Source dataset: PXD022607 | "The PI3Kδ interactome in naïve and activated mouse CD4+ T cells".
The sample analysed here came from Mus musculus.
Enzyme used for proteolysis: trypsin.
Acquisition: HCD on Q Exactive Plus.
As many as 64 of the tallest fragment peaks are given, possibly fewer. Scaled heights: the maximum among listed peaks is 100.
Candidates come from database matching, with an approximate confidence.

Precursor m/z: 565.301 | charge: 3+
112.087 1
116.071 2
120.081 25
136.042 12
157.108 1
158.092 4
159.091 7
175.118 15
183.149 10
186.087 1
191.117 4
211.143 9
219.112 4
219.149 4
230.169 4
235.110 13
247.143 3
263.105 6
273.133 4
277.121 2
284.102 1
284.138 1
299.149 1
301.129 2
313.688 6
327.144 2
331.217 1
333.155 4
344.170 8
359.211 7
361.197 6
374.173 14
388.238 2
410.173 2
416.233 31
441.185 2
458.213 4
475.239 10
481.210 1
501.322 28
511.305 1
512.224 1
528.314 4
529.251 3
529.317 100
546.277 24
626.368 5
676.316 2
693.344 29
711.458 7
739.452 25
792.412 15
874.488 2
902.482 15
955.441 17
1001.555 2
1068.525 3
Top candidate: [TMT6plex]-EGLPLM[Dioxidation]VFANWR (fairly high, 90%)
Modified residues: a TMT 6/10/11-plex tag on the N-terminus and dioxidation on M6
Theoretical neutral mass: 1692.8861 Da
Share of listed intensity explained: 94%
Backbone bonds with an ion: 11 of 11
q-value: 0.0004
Protein match: Acetyl-CoA carboxylase 1 (Acaca, Q5SWU9)
Species: Mus musculus
Observed mass: 1692.881 Da
Order taken from the database: none
Explained peaks: 175.118 (y1+); 361.197 (y2+); 475.239 (y3+); 546.277 (y4+); 693.344 (y5+); 792.412 (y6+); 955.441 (y7+); 1068.525 (y8+); 359.211 (b1+); 416.233 (b2+); 529.317 (b3+); 626.368 (b4+); 739.452 (b5+); 902.482 (b6+); 1001.555 (b7+); 157.108 (y1-H2O+); 158.092 (y1-NH3+); 344.170 (y2-NH3+); 458.213 (y3-NH3+); 529.251 (y4-NH3+); 676.316 (y5-NH3+); 511.305 (b3-H2O+); 331.217 (a1+); 388.238 (a2+); 501.322 (a3+); 711.458 (a5+); 874.488 (a6+); 183.149 (int(LP-CO)); 186.087 (int(AN)); 191.117 (int(FA-CO)); 211.143 (int(LP)); 219.112 (int(FA)); 219.149 (int(VF-CO)); 235.110 (int(M[Dioxidation]V-CO)); 247.143 (int(VF)); 263.105 (int(M[Dioxidation]V)); 273.133 (int(NW-CO)); 277.121 (int(LM[Dioxidation])); 301.129 (int(NW)); 333.155 (int(FAN)); 374.173 (int(PLM[Dioxidation])); 410.173 (int(M[Dioxidation]VF)); 481.210 (int(M[Dioxidation]VFA)); 112.087 (imm R-NH3); 120.081 (imm F); 159.091 (imm W); 230.169 (cleaved tag)